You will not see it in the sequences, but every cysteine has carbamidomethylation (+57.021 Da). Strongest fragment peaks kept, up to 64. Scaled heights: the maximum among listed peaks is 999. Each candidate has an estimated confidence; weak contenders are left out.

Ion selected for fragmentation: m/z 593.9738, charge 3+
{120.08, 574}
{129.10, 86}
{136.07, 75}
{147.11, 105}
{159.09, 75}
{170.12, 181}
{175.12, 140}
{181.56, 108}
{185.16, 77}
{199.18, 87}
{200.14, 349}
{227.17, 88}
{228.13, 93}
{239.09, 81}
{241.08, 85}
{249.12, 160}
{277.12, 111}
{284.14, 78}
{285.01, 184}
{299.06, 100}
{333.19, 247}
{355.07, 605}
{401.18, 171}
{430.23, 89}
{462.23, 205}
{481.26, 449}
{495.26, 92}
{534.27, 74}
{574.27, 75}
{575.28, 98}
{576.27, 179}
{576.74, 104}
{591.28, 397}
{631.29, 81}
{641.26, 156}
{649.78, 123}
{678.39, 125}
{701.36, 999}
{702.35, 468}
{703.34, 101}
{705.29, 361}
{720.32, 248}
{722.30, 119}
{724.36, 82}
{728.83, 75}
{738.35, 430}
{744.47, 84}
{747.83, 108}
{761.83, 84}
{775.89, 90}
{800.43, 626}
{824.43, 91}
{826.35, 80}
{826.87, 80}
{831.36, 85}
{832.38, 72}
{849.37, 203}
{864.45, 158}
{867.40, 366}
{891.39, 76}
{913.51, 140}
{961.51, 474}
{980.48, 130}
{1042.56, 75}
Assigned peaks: 147.11 (y(1)), 333.19 (y(2)), 534.27 (y(4)), 591.28 (y(5)), 738.35 (y(6)), 867.40 (y(7)), 980.48 (y(8)), 430.23 (b(4)), 701.36 (b(7)), 800.43 (b(8)), 913.51 (b(9)), 1042.56 (b(10)), 724.36 (b(14) 2+), 129.10 (y(1)-H2O), 574.27 (y(5)-NH3), 849.37 (y(7)-H2O), 120.08 (immonium F), 159.09 (immonium W)
Best hit: SRSVVGDVLEFGNSWK [confident, 99%]
Elemental formula: C79H122N22O25; Theoretical neutral mass: 1778.8951 Da; Share of listed intensity explained: 40%; Bond coverage: 9 of 15; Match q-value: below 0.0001; Precursor neutral mass: 1778.900 Da; Order not shown by the fragments: S1-V4, V5-D7, N13-S14

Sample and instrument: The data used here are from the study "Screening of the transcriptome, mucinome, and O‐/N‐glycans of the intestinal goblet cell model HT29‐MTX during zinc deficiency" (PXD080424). The sample was prepared from Homo sapiens. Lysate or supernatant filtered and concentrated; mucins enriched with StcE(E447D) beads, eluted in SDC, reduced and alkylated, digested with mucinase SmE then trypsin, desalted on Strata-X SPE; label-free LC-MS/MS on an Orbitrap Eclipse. Proteolysis: trypsin. The measurements used Orbitrap Eclipse as the mass spectrometer and HCD for fragmentation.